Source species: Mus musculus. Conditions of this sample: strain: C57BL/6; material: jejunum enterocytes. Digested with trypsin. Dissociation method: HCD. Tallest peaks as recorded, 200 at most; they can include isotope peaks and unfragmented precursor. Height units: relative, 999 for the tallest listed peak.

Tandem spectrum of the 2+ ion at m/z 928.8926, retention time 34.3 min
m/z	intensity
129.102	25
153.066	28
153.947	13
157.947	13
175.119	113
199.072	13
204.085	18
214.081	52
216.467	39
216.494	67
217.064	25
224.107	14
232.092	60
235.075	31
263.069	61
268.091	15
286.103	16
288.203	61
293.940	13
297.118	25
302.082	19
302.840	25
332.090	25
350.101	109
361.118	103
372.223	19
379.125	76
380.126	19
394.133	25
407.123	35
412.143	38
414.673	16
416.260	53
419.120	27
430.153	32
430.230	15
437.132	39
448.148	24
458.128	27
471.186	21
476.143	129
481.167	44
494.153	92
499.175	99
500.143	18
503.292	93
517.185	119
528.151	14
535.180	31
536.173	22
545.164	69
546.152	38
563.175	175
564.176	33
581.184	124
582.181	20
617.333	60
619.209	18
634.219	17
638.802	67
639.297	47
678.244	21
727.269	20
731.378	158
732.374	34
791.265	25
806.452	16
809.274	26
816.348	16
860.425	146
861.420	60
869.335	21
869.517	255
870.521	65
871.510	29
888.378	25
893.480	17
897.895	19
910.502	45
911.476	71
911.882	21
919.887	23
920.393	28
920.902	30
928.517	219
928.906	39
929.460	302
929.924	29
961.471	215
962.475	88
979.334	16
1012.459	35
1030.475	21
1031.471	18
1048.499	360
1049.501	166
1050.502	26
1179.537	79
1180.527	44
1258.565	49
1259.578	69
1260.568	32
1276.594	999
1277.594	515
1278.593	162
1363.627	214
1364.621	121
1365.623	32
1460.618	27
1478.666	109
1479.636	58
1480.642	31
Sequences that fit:
1. SGSM[Oxidation]DSPMSTENNSQLR [99%]
Mods: oxidation on M4
Molecular formula: C70H117N23O32S2
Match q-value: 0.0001
Species: Mus musculus
Residues whose order the peaks leave open: S1-S3
Fragment matches: y1 (175.12), y2 (288.20), y3 (416.26), y4 (503.29), y5 (617.33), y6 (731.38), y7 (860.43), y8 (961.47), y9 (1048.50), y10 (1179.54), y11 (1276.59), y11++ (638.80), y12 (1363.63), y13 (1478.67), b3 (232.09), b4 (379.13), b5 (494.15), b6 (581.18), b7 (678.24), b8 (809.27), y9-H2O (1030.48), y11-H2O (1258.57), y11-NH3 (1259.58), y13-H2O (1460.62), b3-H2O (214.08), b4-H2O (361.12), b5-CH4SO (430.15), b5-H2O (476.14), b6-CH4SO (517.19), b6-H2O (563.18), b8-H2O (791.27), b10-H2O (979.33), prec-H2O++ (919.89), SM[Oxidation]-H2O internal (217.06), SM[Oxidation] internal (235.08), M[Oxidation]D internal (263.07), SM[Oxidation]D-H2O internal (332.09), SM[Oxidation]D internal (350.10), GSM[Oxidation]D internal (407.12), SM[Oxidation]DS internal (437.13), b4 isotope (380.13), b6-H2O isotope (564.18), prec-H2O++ isotope (920.39), prec-H2O++ 2nd isotope (920.90), y8 isotope (962.48), y9-H2O isotope (1031.47), y9 isotope (1049.50), y9 2nd isotope (1050.50), y11 isotope (1277.59), y11 2nd isotope (1278.59), y12 isotope (1364.62), y12 2nd isotope (1365.62)